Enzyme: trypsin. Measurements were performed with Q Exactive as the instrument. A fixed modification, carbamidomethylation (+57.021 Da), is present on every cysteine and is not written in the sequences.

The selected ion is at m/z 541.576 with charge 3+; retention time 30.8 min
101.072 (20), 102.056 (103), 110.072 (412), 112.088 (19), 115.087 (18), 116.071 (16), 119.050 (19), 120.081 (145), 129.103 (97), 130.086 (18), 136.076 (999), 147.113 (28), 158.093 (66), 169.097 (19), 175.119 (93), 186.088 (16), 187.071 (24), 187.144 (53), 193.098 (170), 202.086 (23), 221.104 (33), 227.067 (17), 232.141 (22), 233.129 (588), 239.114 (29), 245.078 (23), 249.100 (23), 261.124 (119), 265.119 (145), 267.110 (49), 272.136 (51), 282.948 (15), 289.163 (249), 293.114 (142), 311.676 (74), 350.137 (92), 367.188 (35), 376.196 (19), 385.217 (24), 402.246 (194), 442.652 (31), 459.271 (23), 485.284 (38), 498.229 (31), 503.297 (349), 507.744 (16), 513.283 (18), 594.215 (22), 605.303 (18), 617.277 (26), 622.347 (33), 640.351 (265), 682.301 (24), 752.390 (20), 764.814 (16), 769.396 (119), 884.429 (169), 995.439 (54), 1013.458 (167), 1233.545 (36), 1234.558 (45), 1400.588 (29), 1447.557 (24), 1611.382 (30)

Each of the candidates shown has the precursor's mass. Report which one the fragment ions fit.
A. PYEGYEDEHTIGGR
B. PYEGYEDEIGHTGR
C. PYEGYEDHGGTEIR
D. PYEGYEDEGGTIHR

Answer: A

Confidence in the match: confident
Marked peaks: 102.056 is immonium E | 110.072 is immonium H | 112.088 is immonium R-NH3 | 136.076 is immonium Y | 158.093 is y(1)-NH3 | 175.119 is y(1) | 187.071 is internal EG | 221.104 is internal HT-H2O | 227.067 is internal ED-H2O | 232.141 is y(2) | 233.129 is a(2) | 239.114 is internal HT | 245.078 is internal ED | 249.100 is internal EH-H2O | 261.124 is b(2) | 265.119 is internal YE-CO | 267.110 is internal EH | 272.136 is y(3)-NH3 | 289.163 is y(3) | 293.114 is internal YE | 311.676 is y(6)-H2O++ | 350.137 is internal YEG | 376.196 is y(7)-H2O++ | 385.217 is y(4)-NH3 | 402.246 is y(4) | 485.284 is y(5)-H2O | 498.229 is y(9)-H2O++ | 503.297 is y(5) | 617.277 is y(11)++ | 622.347 is y(6)-H2O | 640.351 is y(6) | 769.396 is y(7) | 884.429 is y(8) | 995.439 is y(9)-H2O | 1013.458 is y(9) | 1233.545 is y(11) | 1234.558 is y(11) M+1